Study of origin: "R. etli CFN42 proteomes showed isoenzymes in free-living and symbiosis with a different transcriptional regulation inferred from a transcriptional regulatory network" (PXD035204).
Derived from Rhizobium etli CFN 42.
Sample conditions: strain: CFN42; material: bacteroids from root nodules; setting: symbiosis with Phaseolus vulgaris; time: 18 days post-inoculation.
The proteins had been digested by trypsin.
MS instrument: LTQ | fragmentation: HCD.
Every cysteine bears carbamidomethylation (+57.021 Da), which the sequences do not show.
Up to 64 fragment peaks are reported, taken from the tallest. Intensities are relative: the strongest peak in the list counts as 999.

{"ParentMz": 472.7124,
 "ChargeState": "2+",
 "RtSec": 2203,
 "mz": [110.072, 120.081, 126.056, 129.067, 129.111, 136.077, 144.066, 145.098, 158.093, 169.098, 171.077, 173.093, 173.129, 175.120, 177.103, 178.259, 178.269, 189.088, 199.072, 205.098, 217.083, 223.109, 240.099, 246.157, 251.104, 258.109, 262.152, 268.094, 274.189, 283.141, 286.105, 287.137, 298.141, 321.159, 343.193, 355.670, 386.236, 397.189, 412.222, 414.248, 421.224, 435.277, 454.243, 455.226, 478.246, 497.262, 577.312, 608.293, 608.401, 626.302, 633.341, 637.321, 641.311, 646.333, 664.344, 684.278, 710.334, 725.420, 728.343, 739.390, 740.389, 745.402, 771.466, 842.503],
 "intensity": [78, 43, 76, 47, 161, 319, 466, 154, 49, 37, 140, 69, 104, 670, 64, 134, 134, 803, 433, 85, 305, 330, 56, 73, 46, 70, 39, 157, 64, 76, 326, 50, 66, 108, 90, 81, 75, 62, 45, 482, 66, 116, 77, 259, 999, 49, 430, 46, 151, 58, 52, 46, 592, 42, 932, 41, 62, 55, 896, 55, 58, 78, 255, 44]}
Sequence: DTSYGM[+15.9949]VR (confidence 99%)
PTMs: oxidation on M6; Monoisotopic mass: 943.4069 Da; Share of listed intensity explained: 66%; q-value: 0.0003; Taxon: Rhizobium etli
Labelled peaks: 136.077 is Y immonium | 158.093 is y1-NH3+ | 175.120 is y1+ | 189.088 is a2+ | 199.072 is b2-H2O+ | 217.083 is b2+ | 223.109 is internal SY-CO | 251.104 is internal SY | 274.189 is y2+ | 286.105 is b3-H2O+ | 321.159 is y5++ | 355.670 is y6-H2O++ | 414.248 is y4-CH4SO+ | 421.224 is y3+ | 478.246 is y4+ | 577.312 is y5-CH4SO+ | 641.311 is y5+ | 664.344 is y6-CH4SO+ | 710.334 is y6-H2O+ | 728.343 is y6+